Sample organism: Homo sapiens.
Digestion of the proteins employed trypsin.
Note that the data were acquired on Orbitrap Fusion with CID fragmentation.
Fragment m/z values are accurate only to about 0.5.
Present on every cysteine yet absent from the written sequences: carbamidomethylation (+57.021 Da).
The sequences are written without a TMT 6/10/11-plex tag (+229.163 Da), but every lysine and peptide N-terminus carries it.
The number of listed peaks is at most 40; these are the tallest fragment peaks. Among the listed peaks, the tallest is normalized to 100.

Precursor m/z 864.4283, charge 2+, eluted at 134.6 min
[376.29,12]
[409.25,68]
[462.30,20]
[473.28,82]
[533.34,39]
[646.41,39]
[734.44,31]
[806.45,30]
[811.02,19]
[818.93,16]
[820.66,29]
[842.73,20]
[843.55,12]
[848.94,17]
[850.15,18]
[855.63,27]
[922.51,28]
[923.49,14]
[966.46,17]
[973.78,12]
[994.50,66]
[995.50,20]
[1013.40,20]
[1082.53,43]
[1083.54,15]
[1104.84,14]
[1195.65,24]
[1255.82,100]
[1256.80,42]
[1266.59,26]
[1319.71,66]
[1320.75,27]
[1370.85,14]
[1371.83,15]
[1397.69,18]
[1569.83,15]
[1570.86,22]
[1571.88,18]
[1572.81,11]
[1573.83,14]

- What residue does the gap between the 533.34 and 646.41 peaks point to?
  The difference is 113.07, which corresponds to leucine or isoleucine (L/I), residue mass 113.08.

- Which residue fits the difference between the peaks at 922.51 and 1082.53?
  Taking the difference yields 160.02, in agreement with cysteine (C) with carbamidomethylation, residue mass 160.03.

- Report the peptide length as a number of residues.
  Its length is 13 residues.

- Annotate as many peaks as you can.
  409.25 -> y3 | 734.44 -> y6 | 922.51 -> y8 | 1082.53 -> y9 | 1195.65 -> y10 | 1266.59 -> y11 | 1397.69 -> y12 | 462.30 -> b2 | 533.34 -> b3 | 646.41 -> b4 | 806.45 -> b5 | 994.50 -> b7 | 1319.71 -> b10 | 855.63 -> prec-H2O^2 | 923.49 -> y8 isotope | 995.50 -> b7 isotope | 1083.54 -> y9 isotope | 1320.75 -> b10 isotope

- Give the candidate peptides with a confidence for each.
  TMAICGMPLDSFR
P(correct): 99%
Other candidates: nothing close